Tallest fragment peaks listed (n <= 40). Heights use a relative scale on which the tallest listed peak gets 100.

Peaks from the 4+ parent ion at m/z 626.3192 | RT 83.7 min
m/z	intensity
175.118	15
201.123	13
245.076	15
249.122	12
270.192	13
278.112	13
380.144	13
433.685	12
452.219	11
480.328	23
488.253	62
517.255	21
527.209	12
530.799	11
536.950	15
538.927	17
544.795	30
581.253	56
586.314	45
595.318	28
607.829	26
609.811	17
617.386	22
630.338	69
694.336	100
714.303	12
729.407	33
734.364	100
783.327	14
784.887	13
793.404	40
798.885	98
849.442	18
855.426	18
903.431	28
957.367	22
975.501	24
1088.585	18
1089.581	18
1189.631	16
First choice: RIPIHNEDITYDELVLMM(ox)QR
Conf.: toss-up, 50%
Runners-up: RIPIHNEDITYDELVLM(ox)MQR [toss-up, 50%]
The doubt is over which residue is modified.
Precursor neutral mass: 2501.248 Da
Interpreted peaks, taking the likeliest candidate:
- 175.118: y_1
- 581.253: y_4
- 694.336: y_5
- 793.404: y_6
- 270.192: b_2
- 480.328: b_4
- 617.386: b_5
- 975.501: b_8
- 488.253: b_8++
- 1088.585: b_9
- 544.795: b_9++
- 1189.631: b_10
- 595.318: b_10++
- 734.364: b_12++
- 798.885: b_13++
- 855.426: b_14++
- 517.255: y_4-CH4SO
- 630.338: y_5-CH4SO
- 729.407: y_6-CH4SO
- 586.314: b_10-H2O++
- 245.076: int ED
- 380.144: int TYD
- 1089.581: b_9 13C

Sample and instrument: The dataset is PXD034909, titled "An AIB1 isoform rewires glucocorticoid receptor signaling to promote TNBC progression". The sample derives from Homo sapiens. Experimental condition: strain: HEK-293T; material: cells; genotype: transient overexpression of murine AIB1 exon 5 skipped isoform (AIB1∆5); time: 24 h after transfection; treatment: pull-down with anti-AIB1 antibody; extract: AIB1 immunoprecipitate. The protease here was trypsin. Instrument: Orbitrap Fusion Lumos, HCD.